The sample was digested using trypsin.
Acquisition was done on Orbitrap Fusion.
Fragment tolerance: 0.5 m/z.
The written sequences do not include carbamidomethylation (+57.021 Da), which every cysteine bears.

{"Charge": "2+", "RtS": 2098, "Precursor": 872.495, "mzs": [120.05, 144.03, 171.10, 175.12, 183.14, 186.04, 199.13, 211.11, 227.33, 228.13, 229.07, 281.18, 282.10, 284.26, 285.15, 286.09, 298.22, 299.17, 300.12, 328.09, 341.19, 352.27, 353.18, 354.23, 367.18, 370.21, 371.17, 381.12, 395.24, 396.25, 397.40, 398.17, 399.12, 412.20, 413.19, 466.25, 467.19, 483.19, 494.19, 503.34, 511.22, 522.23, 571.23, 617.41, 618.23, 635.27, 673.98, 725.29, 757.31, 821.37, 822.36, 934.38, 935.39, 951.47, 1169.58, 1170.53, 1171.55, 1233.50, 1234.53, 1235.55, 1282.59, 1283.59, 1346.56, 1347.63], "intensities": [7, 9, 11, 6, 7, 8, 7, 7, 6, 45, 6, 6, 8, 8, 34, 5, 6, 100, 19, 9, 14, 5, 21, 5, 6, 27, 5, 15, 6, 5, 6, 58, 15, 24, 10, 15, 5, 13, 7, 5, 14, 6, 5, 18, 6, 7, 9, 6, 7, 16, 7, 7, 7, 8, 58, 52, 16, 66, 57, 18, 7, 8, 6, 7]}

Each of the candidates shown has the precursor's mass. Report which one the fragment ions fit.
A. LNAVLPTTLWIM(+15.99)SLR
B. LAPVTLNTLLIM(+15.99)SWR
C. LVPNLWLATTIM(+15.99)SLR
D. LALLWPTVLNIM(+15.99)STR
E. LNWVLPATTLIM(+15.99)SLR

A, sequence LNAVLPTTLWIM(+15.99)SLR. Matched ions (b and y): 13 for A, 5 for B, 4 for C, 3 for D and 5 for E.

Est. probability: 0.99
What each peak is: 175.12 is y1; 522.23 is y4; 635.27 is y5; 821.37 is y6; 934.38 is y7; 1233.50 is y10; 617.41 is y10^2; 1346.56 is y11; 673.98 is y11^2; 228.13 is b2; 299.17 is b3; 398.17 is b4; 511.22 is b5; 211.11 is b2-17; 281.18 is b3-18; 282.10 is b3-17; 381.12 is b4-17; 494.19 is b5-17; 370.21 is a4; 483.19 is a5; 399.12 is b4 isotope; 822.36 is y6 isotope; 1234.53 is y10 isotope